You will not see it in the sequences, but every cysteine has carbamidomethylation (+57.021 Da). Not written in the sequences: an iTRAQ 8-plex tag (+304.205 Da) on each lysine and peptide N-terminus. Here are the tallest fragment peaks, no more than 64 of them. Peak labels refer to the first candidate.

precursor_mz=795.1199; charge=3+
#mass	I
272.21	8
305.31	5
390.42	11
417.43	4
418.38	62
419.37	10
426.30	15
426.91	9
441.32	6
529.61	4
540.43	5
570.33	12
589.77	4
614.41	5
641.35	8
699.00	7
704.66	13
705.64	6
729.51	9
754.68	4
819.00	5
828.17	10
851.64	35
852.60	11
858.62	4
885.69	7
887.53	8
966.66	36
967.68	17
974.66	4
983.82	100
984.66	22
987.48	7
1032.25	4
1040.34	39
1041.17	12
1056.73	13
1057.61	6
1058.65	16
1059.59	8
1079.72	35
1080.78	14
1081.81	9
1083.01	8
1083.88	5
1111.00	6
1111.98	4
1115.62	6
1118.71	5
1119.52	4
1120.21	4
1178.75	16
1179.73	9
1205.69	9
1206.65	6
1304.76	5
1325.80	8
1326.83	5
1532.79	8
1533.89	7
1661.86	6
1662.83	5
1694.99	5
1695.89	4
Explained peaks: 272.21 [y(2) +PR], 704.66 [y(3) +K], 851.64 [y(4) +F], 426.30 [y(4)++], 966.66 [y(5) +D], 1079.72 [y(6) +I], 540.43 [y(6)++], 1178.75 [y(7) +V], 1325.80 [y(8) +F], 699.00 [y(9)++ +A], 828.17 [y(11)++ +EE], 885.69 [y(12)++ +D], 983.82 [y(14)++ +PV], 418.38 [b(1) +L], 614.41 [b(3) +PV], 729.51 [b(4) +D], 858.62 [b(5) +E], 987.48 [b(6) +E], 1058.65 [b(7) +A], 1205.69 [b(8) +F], 1304.76 [b(9) +V], 1532.79 [b(11) +ID], 1056.73 [b(13)++ +FK], 754.68 [y(10)-H2O++], 819.00 [y(11)-H2O++], 974.66 [y(14)-H2O++], 1661.86 [b(12)-H2O], 390.42 [a(1)], 419.37 [b(1) iso1], 705.64 [y(3) iso1], 852.60 [y(4) iso1], 967.68 [y(5) iso1], 1059.59 [b(7) iso1], 1080.78 [y(6) iso1], 1179.73 [y(7) iso1], 1206.65 [b(8) iso1], 1326.83 [y(8) iso1], 1533.89 [b(11) iso1], 1662.83 [b(12)-H2O iso1]
Putative peptide: LPVDEEAFVIDFKPR
Estimated confidence: 99%
Elemental formula: C97[13C]14H175N25[15N]2O30; Monoisotopic mass: 2382.3409 Da; Precursor error: -1.3 ppm; Matched intensity: 73%; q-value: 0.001; Source protein: Peptidylglycine alpha-amidating monooxygenase (Pam, P14925); Position in protein: 86-100; Precursor neutral mass: 2382.338 Da

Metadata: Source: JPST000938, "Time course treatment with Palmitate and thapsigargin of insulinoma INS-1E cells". The sample under study is from Rattus rattus. Experimental condition: material: INS-1E insulinoma cells; strain: INS-1E. The enzyme used for digestion was trypsin. Precursors were fragmented using CID; instrument: LTQ Orbitrap Velos. Fragment masses are of low resolution, good to about 0.5 m/z.